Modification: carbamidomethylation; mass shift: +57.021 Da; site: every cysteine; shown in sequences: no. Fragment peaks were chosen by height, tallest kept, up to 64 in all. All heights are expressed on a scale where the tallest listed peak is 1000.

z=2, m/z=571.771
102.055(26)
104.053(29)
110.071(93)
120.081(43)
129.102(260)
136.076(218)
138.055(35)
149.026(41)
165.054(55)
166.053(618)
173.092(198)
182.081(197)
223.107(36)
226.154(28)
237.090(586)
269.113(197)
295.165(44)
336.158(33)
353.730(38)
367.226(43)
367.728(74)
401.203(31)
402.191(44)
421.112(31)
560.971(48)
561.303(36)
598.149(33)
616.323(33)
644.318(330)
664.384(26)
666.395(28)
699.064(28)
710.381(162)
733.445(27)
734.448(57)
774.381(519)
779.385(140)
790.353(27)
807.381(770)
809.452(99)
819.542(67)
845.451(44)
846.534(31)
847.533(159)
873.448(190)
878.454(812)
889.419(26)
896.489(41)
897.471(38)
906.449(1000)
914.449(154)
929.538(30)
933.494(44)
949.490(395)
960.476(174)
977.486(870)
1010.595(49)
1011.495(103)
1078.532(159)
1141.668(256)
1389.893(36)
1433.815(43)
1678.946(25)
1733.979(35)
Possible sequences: {"NMRIEYVAM(+15.99)": "99%"}
PTMs: oxidation on M9
Elemental formula: C48H79N13O15S2
Explained intensity: 61%
Cleavages seen: 5 of 8
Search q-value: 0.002
Ions assigned: Imm-E (102.06) | Imm-M (104.05) | Imm-Y (136.08) | y_1 (166.05) | y_2-CH4SO (173.09) | y_2 (237.09) | y_3 (336.16) | b_3 (402.19) | a_5 (616.32) | b_5 (644.32) | a_6 (779.39) | b_6-NH3 (790.35) | b_6 (807.38) | a_7 (878.45) | b_7-NH3 (889.42) | b_7 (906.45) | a_8 (949.49) | b_8 (977.49)

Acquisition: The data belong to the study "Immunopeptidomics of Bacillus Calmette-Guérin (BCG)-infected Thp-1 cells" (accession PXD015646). Recorded for this sample: organism: Homo sapiens infected with Mycobacterium bovis BCG; strain: THP-1; material: macrophage-like cells (PMA-differentiated); treatment: infection with BCG-GFP; extract: HLA class I-bound peptides (W6/32 immunoprecipitation); fraction: pooled even HPLC fractions. The peptides were measured without protease digestion. Instrument: Orbitrap Fusion Lumos.